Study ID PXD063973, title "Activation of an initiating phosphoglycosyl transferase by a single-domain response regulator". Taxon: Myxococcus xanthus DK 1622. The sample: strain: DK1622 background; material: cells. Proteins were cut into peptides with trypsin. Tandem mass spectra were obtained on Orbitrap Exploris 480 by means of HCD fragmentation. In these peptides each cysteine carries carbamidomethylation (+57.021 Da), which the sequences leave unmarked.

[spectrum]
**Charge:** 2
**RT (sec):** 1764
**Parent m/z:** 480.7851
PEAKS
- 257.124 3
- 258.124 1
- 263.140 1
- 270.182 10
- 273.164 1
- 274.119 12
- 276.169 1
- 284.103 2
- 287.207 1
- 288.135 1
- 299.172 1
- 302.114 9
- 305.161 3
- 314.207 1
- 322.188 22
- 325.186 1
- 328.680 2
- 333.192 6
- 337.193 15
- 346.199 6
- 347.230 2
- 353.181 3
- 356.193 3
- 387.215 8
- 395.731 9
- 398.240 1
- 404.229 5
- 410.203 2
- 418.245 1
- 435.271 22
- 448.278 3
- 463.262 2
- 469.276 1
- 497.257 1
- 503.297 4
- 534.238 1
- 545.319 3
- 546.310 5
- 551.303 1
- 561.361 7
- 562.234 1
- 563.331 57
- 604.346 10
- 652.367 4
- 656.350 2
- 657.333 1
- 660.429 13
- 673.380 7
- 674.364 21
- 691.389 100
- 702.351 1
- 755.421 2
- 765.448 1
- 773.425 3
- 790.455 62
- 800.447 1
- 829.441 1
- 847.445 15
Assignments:
y2 +FR: 322.188
y3 +L: 435.271
y4 +Q: 563.331
y5 +Q: 691.389
y5++: 346.199
y6 +V: 790.455
y6++: 395.731
b3 +GLV: 270.182
b4 +Q: 398.240
y2-NH3: 305.161
y3-NH3: 418.245
y4-H2O: 545.319
y5-NH3: 674.364
y6-NH3: 773.425
y6-NH3++: 387.215
QQ internal: 257.124
VQQ internal: 356.193
LVQQ internal: 469.276
Putative IDs:
  GLVQQLFR, probability 99%
Mods: none
Calculated mass: 959.5553 Da
Precursor error: +0.4 ppm
Explained intensity: 69%
Backbone bonds with an ion: 5 of 7
From protein: Uncharacterized protein (MXAN_4293, Q1D4F5)
Position in protein: 37-44
Taxon: Myxococcus xanthus
Precursor neutral mass: 959.556 Da
Order not fixed by the main ion series: G1-L2, F7-R8
Apparently also in the isolation window: DWVLTLSK, charge 2, m/z 481.27; its peaks: b2 302.114, y3 347.230, y4 448.278, y5 561.361, y6 660.429